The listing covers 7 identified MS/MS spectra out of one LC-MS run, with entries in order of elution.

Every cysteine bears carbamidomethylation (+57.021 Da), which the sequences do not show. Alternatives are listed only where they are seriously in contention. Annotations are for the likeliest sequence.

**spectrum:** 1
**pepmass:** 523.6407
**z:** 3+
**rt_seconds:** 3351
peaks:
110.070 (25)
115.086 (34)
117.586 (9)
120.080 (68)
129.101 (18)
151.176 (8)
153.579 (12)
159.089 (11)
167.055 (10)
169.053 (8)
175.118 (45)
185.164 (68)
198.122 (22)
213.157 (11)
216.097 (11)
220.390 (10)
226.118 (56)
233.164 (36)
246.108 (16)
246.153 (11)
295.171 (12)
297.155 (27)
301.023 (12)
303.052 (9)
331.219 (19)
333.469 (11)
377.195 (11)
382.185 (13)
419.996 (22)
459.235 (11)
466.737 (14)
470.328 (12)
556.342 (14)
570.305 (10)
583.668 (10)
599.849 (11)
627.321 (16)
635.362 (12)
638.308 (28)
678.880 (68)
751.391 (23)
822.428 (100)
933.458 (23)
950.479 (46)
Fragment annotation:
175.118	y1
185.164	a2
213.157	b2
246.108	internal SAS
331.219	y2
556.342	y10 2+
599.849	y11 2+
627.321	y5-NH3
635.362	y12 2+
678.880	y13 2+
Matches:
  LVSASIGLAIPTDRR	0.90
Elemental formula: C68H121N21O21
Calculated mass: 1567.9046 Da
Error: -2.7 ppm
Protein: Pyruvoyl-dependent arginine decarboxylase AaxB (pdaD, A0A0K2GIA2)
Residues: 80-94
Residues the ladder does not order: L1-V2, I6-D13

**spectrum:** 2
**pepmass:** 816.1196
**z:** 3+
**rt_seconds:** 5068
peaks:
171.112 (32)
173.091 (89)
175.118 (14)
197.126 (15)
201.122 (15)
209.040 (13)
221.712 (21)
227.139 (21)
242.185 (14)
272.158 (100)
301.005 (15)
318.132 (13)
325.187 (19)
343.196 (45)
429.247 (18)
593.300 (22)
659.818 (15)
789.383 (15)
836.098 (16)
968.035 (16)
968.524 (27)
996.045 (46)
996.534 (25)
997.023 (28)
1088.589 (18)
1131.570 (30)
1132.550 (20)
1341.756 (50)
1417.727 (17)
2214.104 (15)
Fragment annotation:
171.112	internal AV
173.091	b2
201.122	internal LS
272.158	b3
325.187	b4-H2O
343.196	b4
593.300	internal PGLSTH
996.045	y19 2+
1341.756	y12
Matches:
  TAVAIGPGLSTHPETVELVQSLVK	0.90
Elemental formula: C109H184N28O35
Calculated mass: 2445.3479 Da
Error: -4.5 ppm
Protein: Bifunctional NAD(P)H-hydrate repair enzyme (nnr, A0A0K2GIS6)
Residues: 330-353
Residues the ladder does not order: T1-A2, G6-H12, P13-K24

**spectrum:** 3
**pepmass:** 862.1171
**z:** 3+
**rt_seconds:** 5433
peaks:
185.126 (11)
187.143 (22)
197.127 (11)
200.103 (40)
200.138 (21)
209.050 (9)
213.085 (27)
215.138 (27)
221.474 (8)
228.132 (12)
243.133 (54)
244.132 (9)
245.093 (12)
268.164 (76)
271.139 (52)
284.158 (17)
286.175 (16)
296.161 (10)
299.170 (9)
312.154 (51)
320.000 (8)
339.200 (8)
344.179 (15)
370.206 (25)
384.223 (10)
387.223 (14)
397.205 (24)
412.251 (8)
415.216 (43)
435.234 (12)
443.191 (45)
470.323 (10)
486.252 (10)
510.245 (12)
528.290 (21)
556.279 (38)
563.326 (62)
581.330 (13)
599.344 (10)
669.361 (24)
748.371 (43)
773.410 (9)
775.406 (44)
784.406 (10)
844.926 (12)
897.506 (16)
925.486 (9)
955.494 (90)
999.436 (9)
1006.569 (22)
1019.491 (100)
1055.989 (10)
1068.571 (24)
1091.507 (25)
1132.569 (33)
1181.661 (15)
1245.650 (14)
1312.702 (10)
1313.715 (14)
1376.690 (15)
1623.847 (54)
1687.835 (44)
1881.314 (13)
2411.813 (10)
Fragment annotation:
268.164	b3-H2O
271.139	internal AAQ
286.175	b3
299.170	internal AQV
312.154	internal VPD
344.179	internal TLE
370.206	internal AAQV
384.223	internal IAAQ
387.223	a4
397.205	b4-H2O
415.216	b4
443.191	internal PDVM
510.245	y8 2+
528.290	b5
556.279	internal PDVMI
563.326	y4
581.330	b6-H2O
599.344	b6
669.361	internal PDVMII
775.406	y6
897.506	b9
955.494	y8-CH4SO
1019.491	y8
1068.571	y9-CH4SO
1132.569	y9
1181.661	y10-CH4SO
1245.650	y10
1312.702	y11-CH4SO
1313.715	y11-CH4SO isotope
1376.690	y11
1623.847	y14-CH4SO
1687.835	y14
Matches:
  ATLEIAAQVPDVMIIPM[Oxidation]PDYRPK	0.90
Elemental formula: C116H190N28O34S2
Calculated mass: 2583.3441 Da
Error: -5.6 ppm
Protein: 2-oxoglutarate:ferredoxin oxidoreductase delta subunit (forD, A0A0K2G932)
Residues: 88-110
Residues the ladder does not order: A1-L3, A7-V9, P10-V12, P16-M17, P18-D19, Y20-K23

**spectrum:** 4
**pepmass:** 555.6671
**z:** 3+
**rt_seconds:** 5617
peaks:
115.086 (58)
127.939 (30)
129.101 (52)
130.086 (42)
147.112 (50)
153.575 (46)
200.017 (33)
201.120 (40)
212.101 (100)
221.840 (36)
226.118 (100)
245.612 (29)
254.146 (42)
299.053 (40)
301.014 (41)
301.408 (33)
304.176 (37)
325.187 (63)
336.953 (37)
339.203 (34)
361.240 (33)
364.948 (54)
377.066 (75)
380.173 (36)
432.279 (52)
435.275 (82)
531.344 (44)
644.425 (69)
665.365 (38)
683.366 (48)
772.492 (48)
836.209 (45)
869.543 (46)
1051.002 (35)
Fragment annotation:
129.101	y1-H2O
130.086	y1-NH3
147.112	y1
325.187	b3
339.203	internal IPQ
361.240	y3
432.279	y4
435.275	y8 2+
531.344	y5
644.425	y6
665.365	b7-H2O
683.366	b7
772.492	y7
869.543	y8
Matches:
  LPNISASIPQLVATIK	0.99
Elemental formula: C76H133N19O22
Calculated mass: 1663.9873 Da
Error: -4.7 ppm
Protein: Isocitrate dehydrogenase [NADP] (idh, A0A0K2G8E9)
Residues: 84-99
Residues the ladder does not order: L1-N3, I4-S7, T14-I15

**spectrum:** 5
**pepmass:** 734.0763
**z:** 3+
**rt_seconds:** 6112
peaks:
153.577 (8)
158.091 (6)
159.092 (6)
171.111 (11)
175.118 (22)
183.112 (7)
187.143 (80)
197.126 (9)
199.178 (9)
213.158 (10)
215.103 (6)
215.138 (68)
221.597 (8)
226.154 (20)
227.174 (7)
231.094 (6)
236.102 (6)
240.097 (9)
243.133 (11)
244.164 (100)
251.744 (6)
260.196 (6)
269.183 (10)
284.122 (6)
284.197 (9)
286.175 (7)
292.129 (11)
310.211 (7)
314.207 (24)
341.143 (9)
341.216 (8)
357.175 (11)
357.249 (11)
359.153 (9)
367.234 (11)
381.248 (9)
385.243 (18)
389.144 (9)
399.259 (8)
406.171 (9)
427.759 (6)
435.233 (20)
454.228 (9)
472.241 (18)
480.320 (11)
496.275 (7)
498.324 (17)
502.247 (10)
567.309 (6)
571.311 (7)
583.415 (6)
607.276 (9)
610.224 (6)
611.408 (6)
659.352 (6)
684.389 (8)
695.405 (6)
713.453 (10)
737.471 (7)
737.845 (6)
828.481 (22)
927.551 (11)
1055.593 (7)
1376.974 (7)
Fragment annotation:
171.111	internal VA
187.143	a2
197.126	b2-H2O
199.178	internal LL-CO
213.158	internal LV
215.103	internal VD
215.138	b2
226.154	y2-H2O
227.174	internal LL
243.133	internal LE
244.164	y2
284.197	internal LVA
292.129	internal YQ
314.207	b3
357.175	internal LEN
357.249	y3
359.153	internal VDGS
367.234	b4-H2O
385.243	b4
406.171	internal NYQ
480.320	b5-H2O
498.324	b5
583.415	a6
611.408	b6
713.453	y7
828.481	y8
927.551	y9
1055.593	y10
Matches:
  TLVALLENYQQVDGSVLIPK	0.99
Elemental formula: C100H166N24O31
Calculated mass: 2199.2151 Da
Error: -3.6 ppm
Protein: Serine--tRNA ligase (serS, A0A0K2GAW0)
Residues: 394-413
Residues the ladder does not order: T1-L2, E7-Q10, G14-L17, P19-K20

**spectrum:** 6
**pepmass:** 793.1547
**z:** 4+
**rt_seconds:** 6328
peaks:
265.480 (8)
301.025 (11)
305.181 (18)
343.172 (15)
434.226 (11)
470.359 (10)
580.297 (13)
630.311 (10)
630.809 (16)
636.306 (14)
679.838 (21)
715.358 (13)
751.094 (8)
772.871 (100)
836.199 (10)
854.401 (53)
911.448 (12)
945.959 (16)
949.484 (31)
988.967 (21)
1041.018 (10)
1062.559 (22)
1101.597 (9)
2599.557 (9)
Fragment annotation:
305.181	y3
343.172	b3
434.226	y4
630.311	b11 2+
630.809	b11 2+ isotope
679.838	b12 2+
715.358	b13 2+
772.871	b14 2+
854.401	b15 2+
945.959	b17-NH3 2+
949.484	y9
988.967	b18-H2O 2+
1062.559	y10
Matches:
  RADGREEALNFVADYLSSLITATEIESAK	0.90
Elemental formula: C137H221N37O49
Calculated mass: 3168.5939 Da
Error: -1.3 ppm
Protein: Uncharacterized protein (NITMOv2_0252, A0A0K2G6U1)
Residues: 91-119
Residues the ladder does not order: R1-D3, G4-F11, L16-L19, T21-I25, S27-K29

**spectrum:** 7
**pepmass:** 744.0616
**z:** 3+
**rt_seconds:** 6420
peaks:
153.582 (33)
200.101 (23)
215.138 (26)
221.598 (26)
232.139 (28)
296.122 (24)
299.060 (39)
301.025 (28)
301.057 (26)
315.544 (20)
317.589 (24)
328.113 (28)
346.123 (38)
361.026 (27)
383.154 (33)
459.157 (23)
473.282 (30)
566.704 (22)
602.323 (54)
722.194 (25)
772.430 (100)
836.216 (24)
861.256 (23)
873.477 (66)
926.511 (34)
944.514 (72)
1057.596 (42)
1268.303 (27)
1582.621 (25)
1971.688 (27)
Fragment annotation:
200.101	internal AQ
215.138	internal LT
232.139	y2
328.113	b3-H2O
346.123	b3
459.157	b4-H2O
473.282	y4
602.323	y5
772.430	y7
873.477	y8
926.511	y9-H2O
944.514	y9
1057.596	y10
Matches:
  EDTMLTIVAAQLATGIEQLGR	0.90
Elemental formula: C95H164N26O33S
Calculated mass: 2229.1675 Da
Error: -2.0 ppm
Protein: Putative phytochrome sensor protein (NITMOv2_0464, A0A0K2G7K2)
Residues: 311-331
Residues the ladder does not order: E1-T3, M4-Q11, G15-I16, Q18-L19, G20-R21

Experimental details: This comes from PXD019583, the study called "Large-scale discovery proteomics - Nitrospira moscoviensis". Sample organism: Nitrospira moscoviensis. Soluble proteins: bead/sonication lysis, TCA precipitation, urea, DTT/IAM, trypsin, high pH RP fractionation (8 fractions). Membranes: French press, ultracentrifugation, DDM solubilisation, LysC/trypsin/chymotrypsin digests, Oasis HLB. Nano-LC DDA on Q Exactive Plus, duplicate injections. Sample details: run type: fraction series; strain: M-1; genome: NZ_CP011801.1; material: cells; medium: NOB mineral salts medium with nitrite; setting: membrane bioreactor, steady state; extract: soluble protein fraction, high pH reversed-phase fractionated; fraction: high pH fraction 7. The digest was prepared with trypsin.